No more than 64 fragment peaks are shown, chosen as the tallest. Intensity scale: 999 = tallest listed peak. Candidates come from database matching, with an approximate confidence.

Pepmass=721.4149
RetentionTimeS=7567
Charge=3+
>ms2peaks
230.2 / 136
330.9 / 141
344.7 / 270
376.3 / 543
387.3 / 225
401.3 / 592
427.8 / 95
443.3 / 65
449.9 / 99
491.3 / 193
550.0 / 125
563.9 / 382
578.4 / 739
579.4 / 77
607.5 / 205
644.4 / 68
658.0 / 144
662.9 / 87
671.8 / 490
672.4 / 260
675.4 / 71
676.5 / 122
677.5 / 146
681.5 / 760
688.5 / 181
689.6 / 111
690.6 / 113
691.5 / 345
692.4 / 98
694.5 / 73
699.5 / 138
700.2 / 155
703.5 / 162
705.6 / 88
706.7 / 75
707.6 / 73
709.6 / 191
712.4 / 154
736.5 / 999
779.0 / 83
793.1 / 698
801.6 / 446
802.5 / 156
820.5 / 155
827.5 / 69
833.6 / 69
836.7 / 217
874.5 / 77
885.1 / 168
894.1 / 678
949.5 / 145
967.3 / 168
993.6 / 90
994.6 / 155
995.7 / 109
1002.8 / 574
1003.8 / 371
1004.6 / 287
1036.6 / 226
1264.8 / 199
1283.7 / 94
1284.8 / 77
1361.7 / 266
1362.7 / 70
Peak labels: 344.7 b2++, 376.3 y1, 401.3 b3++, 449.9 b4++, 491.3 y2, 563.9 b6++, 578.4 y3, 579.4 y3 isotope, 607.5 b7++, 662.9 b8-H2O++, 671.8 b8++, 681.5 y10++, 688.5 b2, 691.5 y4, 692.4 y4 isotope, 736.5 b9++, 793.1 b10++, 801.6 b3, 802.5 b3 isotope, 820.5 y5, 827.5 b11-H2O++, 836.7 b11++, 885.1 b12-H2O++, 894.1 b12++, 949.5 y6, 1036.6 y7, 1264.8 y9, 1361.7 y10, 1362.7 y10 isotope
Shortlist: {"(tmt)-TK(tmt)LPPMSEELSDK(tmt)": "near certain, 99%"}
Formula: C87[13C]12H167N18[15N]3O29S | Mass error: -2.0 ppm | Bonds covered: 10 of 12 | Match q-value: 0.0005 | Protein match: Laminin subunit alpha-2 (Lama2, Q60675) | Measured neutral mass: 2161.223 Da | Order taken from the database: T1-K2, P5-M6

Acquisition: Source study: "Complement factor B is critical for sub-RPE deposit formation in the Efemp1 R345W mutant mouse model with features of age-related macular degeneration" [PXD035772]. Sample organism: Mus musculus. The proteins were cleaved with trypsin. Mass spectrometer: Orbitrap Fusion Lumos. Fragmentation method: CID. Expect fragment mass errors of up to 0.5 m/z.